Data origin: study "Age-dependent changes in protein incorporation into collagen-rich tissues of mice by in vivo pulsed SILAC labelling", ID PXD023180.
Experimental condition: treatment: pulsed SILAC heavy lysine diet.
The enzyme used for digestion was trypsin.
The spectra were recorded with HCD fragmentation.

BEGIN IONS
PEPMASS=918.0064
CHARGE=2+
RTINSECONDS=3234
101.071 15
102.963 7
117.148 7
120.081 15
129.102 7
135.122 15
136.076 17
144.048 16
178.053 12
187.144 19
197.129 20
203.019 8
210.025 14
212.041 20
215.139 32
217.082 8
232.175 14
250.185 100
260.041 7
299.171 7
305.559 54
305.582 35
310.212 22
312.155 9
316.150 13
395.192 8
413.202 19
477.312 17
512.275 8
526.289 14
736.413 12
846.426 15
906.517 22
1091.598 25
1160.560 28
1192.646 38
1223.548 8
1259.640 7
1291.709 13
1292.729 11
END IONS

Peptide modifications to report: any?
Yes. Modification(s): carbamidomethylation on C12 and a heavy SILAC label on K18.

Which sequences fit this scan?
LTLSEVTGQGLC(cam)VGAVPK(+6)
Probability correct: 99%

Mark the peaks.
250.185: y2 +PK(+6); 477.312: y5 +GAV; 736.413: y7 +C(cam)V; 906.517: y9 +GL; 1091.598: y11 +GQ; 1192.646: y12 +T; 1291.709: y13 +V; 215.139: b2 +LT; 1259.640: b12; 135.122: y1-H2O; 232.175: y2-H2O; 197.129: b2-H2O; 310.212: b3-H2O; 526.289: b5-H2O; 187.144: a2; 217.082: int(SE); 299.171: int(QGL); 316.150: int(SEV); 101.071: immonium Q; 1292.729: y13+i

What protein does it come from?
MLV-related proviral Env polyprotein (P10404), residues 345 to 362 (shared; other genes: 9).

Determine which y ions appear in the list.
y2, y5, y7, y9, y11, y12 and y13.

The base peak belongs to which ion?
The m/z 250.185 peak is y2, meaning the last 2 residues (PK), charge 1+.

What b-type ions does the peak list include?
b2 and b12.